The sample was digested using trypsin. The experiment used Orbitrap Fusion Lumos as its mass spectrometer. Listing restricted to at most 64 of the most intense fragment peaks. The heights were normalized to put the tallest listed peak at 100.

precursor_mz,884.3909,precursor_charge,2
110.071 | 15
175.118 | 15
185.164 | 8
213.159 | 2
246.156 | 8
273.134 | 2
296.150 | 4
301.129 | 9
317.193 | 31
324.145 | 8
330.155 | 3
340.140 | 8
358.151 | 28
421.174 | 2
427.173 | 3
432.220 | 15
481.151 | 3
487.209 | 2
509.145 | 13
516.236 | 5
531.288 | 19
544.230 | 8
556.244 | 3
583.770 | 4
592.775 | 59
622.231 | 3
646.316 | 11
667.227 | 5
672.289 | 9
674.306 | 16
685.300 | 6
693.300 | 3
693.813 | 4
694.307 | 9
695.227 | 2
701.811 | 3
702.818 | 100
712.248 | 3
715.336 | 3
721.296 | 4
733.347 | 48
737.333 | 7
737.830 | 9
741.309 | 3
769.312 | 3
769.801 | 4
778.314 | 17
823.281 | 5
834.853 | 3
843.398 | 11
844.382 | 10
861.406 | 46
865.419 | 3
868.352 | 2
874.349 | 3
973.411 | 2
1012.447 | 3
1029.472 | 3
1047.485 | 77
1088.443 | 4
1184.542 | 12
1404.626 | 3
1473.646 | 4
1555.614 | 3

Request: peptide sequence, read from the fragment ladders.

Charge 2+ and m/z 884.3909 put the neutral mass of the precursor at 1766.767 Da.

Start at 19.018 (water plus a proton) and follow the y series from the C-terminus:
y1 175.118: +156.100 = R
y2 246.156: +71.038 = A
y3 317.193: +71.037 = A
y4 432.220: +115.027 = D
y5 531.288: +99.068 = V
y6 646.316: +115.028 = D
y7 733.347: +87.031 = S
y8 861.406: +128.059 = Q
y9 1047.485: +186.079 = W
y10 1184.542: +137.057 = H
y12 1404.626: +220.084 = a gap (could be G + Y, in either order)
y13 1555.614: +150.988 = C(+47.98)
Difference between MH+ and the last y ion: 212.16 = a gap (could be L/I + V, in either order)

b ladder, starting at 1.007 for a proton, read from the N-terminus:
b2 213.159: +212.152 = a gap (could be L/I + V, in either order)
b? 421.174: +208.015 = a gap of unknown composition
b? 721.296: +300.122 = a gap (could be H + Y, or N + W, in either order)

Between the cleavages of b 421.174 and y 1404.626, by the precursor mass: 57.02 = G
Between the cleavages of b 421.174 and y 1184.542, by the precursor mass: 163.07 = Y

Combined: {212.152}C(+47.98)GYHWQSDVDAAR. These steps give only the mass of each gap.

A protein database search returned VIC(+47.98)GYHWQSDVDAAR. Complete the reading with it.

212.152 = VI (calculated 212.152)
Its calculated mass is 1766.768 Da, and the precursor gives 1766.767.

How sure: 90%
Identified fragments: 110.071 -> imm(H) | 175.118 -> y1 | 185.164 -> a2 | 213.159 -> b2 | 246.156 -> y2 | 273.134 -> internal YH-CO | 296.150 -> internal HW-CO | 301.129 -> internal YH | 317.193 -> y3 | 324.145 -> internal HW | 358.151 -> internal GYH | 421.174 -> b4 | 432.220 -> y4 | 487.209 -> internal YHW | 509.145 -> internal C(+47.98)GYH | 531.288 -> y5 | 544.230 -> internal GYHW | 583.770 -> y10-H2O 2+ | 592.775 -> y10 2+ | 646.316 -> y6 | 674.306 -> y11 2+ | 693.300 -> a6 | 693.813 -> y12-H2O 2+ | 694.307 -> y12-NH3 2+ | 702.818 -> y12 2+ | 715.336 -> y7-H2O | 721.296 -> b6 | 733.347 -> y7 | 769.312 -> y13-H2O 2+ | 769.801 -> y13-NH3 2+ | 778.314 -> y13 2+ | 834.853 -> y14 2+ | 843.398 -> y8-H2O | 844.382 -> y8-NH3 | 861.406 -> y8 | 1029.472 -> y9-H2O | 1047.485 -> y9 | 1184.542 -> y10 | 1404.626 -> y12 | 1555.614 -> y13